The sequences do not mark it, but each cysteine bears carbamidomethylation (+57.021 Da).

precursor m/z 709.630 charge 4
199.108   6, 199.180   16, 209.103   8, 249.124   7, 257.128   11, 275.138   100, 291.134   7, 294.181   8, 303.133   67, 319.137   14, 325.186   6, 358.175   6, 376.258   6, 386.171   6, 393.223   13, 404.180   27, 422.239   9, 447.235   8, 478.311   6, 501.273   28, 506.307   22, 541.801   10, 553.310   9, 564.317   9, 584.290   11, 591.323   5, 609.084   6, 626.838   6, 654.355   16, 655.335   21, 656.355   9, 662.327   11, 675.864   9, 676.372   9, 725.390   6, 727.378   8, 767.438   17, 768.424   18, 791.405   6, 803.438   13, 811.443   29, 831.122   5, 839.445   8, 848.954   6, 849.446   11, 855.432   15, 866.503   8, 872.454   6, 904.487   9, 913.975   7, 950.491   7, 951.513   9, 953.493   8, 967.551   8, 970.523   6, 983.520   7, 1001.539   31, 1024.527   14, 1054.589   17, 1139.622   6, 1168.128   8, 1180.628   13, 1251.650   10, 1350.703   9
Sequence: [+26.0157]-EFTPPVQAAYQKVVAGVANALAHKYH
How sure: 0.90
Modifications: an acetaldehyde adduct on the N-terminus
Calculated monoisotopic mass: 2834.4868 Da
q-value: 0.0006
Source protein: Hemoglobin subunit beta (HBB, P68871)
Neutral mass: 2834.491 Da
Peak assignments:
199.108   6 [int TP], 199.180   16 [?], 209.103   8 [int AH], 249.124   7 [int FT], 257.128   11 [?], 275.138   100 [a2], 291.134   7 [?], 294.181   8 [int PPV], 303.133   67 [b2], 319.137   14 [y2], 325.186   6 [int PVQ], 358.175   6 [?], 376.258   6 [?], 386.171   6 [b3-H2O], 393.223   13 [int ALAH], 404.180   27 [b3], 422.239   9 [int PPVQ], 447.235   8 [y3], 478.311   6 [?], 501.273   28 [?], 506.307   22 [?], 541.801   10 [?], 553.310   9 [?], 564.317   9 [?], 584.290   11 [y4], 591.323   5 [?], 609.084   6 [?], 626.838   6 [?], 654.355   16 [?], 655.335   21 [y5], 656.355   9 [?], 662.327   11 [?], 675.864   9 [y13^2], 676.372   9 [?], 725.390   6 [y14^2], 727.378   8 [?], 767.438   17 [?], 768.424   18 [y6], 791.405   6 [?], 803.438   13 [?], 811.443   29 [y23^3], 831.122   5 [?], 839.445   8 [y7], 848.954   6 [?], 849.446   11 [?], 855.432   15 [?], 866.503   8 [?], 872.454   6 [?], 904.487   9 [?], 913.975   7 [?], 950.491   7 [?], 951.513   9 [?], 953.493   8 [y8], 967.551   8 [?], 970.523   6 [y18^2], 983.520   7 [?], 1001.539   31 [?], 1024.527   14 [y9], 1054.589   17 [?], 1139.622   6 [?], 1168.128   8 [y22^2], 1180.628   13 [y11], 1251.650   10 [y12], 1350.703   9 [y13]

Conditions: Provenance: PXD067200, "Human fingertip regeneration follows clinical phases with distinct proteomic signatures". In terms of species, the sample is from Homo sapiens. Human fingertip amputations were treated with a silicone finger cap with a reservoir from which wound fluid was collected at regular intervals during regeneration. Wound fluid proteomes were profiled by gel-based LC-MS/MS to characterize four clinically defined regeneration phases (coagulation, hypergranulation, proliferation, epithelialization). Each wound fluid sample was separated on a gel and cut into several regions that were measured separately. The sample: material: wound fluid; clinical group: fingertip amputation wound; treatment: silicone finger cap. Protein cleavage by trypsin. Instrument used: Q Exactive HF.